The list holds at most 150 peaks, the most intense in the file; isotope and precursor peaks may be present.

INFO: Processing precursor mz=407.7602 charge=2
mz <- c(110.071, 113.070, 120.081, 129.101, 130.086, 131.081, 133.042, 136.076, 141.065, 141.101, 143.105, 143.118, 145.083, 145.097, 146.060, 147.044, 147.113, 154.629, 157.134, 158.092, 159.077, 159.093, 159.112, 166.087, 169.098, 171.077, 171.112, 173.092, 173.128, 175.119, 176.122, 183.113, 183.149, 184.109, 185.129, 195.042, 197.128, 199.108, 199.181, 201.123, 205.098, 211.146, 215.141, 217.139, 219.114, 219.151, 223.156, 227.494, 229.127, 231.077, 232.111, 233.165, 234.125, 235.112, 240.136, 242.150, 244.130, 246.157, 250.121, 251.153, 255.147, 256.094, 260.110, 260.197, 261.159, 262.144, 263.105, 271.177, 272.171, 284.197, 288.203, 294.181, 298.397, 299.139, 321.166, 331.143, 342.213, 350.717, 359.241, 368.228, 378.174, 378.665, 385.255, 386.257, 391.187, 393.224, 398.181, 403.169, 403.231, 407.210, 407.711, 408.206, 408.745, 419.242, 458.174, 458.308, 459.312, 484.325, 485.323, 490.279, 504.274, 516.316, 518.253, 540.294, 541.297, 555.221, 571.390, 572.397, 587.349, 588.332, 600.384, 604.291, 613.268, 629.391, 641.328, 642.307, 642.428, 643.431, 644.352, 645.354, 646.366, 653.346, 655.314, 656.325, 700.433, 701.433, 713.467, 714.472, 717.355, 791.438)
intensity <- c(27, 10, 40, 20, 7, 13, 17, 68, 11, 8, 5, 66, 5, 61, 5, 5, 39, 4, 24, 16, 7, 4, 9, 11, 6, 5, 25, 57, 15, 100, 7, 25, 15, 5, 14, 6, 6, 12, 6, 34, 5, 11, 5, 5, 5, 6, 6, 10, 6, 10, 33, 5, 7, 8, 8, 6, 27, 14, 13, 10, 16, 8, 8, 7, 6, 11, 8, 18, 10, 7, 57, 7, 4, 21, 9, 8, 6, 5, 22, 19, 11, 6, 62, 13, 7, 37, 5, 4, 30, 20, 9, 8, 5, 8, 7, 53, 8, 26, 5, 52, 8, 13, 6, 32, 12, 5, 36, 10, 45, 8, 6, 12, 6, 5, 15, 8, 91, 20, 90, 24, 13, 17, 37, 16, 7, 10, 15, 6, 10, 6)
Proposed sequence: TAALVALR [confident]
PTMs: none | Formula: C36H67N11O10 | Error: -1.7 ppm | Intensity explained: 28% | Backbone bonds with an ion: 7 of 7
Peak annotations: 175.119: y1, 288.203: y2, 359.241: y3, 458.308: y4, 571.390: y5, 642.428: y6, 713.467: y7, 173.092: b2, 244.130: b3, 158.092: y1-NH3, 271.177: y2-NH3, 342.213: y3-NH3, 145.097: a2, 284.197: internal ALV, 176.122: y1 M+1, 459.312: y4 M+1, 572.397: y5 M+1, 643.431: y6 M+1, 714.472: y7 M+1

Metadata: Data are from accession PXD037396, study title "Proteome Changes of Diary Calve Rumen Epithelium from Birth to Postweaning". The sample under study is from Bos taurus. Rumen epithelium ground in liquid nitrogen, lysed in urea buffer, reduced, alkylated, acetone precipitated, trypsin digested and C18 desalted. Label-free nanoLC-MS/MS on a C18 column with a Q Exactive HF, data-dependent top-40 HCD. Recorded for this sample: strain: Holstein; material: rumen epithelium. Peptides were produced with trypsin as the protease. Acquisition details: instrument Q Exactive HF, fragmentation HCD.